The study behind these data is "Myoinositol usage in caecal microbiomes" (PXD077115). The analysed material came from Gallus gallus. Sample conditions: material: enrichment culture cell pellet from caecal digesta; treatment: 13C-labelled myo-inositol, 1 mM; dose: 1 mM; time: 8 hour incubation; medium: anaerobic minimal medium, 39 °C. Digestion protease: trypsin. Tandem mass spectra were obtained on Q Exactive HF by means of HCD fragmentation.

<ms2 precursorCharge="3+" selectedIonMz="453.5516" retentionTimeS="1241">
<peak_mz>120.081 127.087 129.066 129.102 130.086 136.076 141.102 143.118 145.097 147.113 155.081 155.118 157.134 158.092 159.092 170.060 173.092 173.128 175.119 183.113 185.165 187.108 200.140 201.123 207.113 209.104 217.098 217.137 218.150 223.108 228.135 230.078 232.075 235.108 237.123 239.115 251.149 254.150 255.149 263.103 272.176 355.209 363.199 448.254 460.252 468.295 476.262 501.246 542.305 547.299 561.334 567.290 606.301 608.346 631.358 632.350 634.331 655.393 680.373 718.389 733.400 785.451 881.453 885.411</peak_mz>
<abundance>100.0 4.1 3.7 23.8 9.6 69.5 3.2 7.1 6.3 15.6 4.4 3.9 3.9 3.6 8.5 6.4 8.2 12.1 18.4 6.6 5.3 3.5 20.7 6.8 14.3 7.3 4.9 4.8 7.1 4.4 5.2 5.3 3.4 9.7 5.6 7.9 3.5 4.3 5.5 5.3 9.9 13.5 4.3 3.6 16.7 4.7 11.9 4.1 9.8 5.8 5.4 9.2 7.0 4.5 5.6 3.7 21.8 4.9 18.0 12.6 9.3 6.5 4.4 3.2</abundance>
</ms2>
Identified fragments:
* 147.113 = y_1
* 218.150 = y_2
* 355.209 = y_3
* 468.295 = y_4
* 631.358 = y_5
* 718.389 = y_6
* 881.453 = y_7
* 263.103 = b_2
* 129.102 = y_1-18
* 130.086 = y_1-17
* 200.140 = y_2-18
* 201.123 = y_2-17
* 235.108 = a_2
* 209.104 = internal-HA
* 230.078 = internal-DN
* 251.149 = internal-IH
* 501.246 = internal-SYIH
* 120.081 = imm F
* 136.076 = imm Y
Call: FDNTYSYIHAK (prob. 0.99)
Mods: none
Monoisotopic mass: 1357.6303 Da
Precursor mass error: +2.0 ppm
Intensity explained: 50%
Backbone bonds with an ion: 8 of 10
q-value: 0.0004
Order taken from the database: F1-D2, N3-T4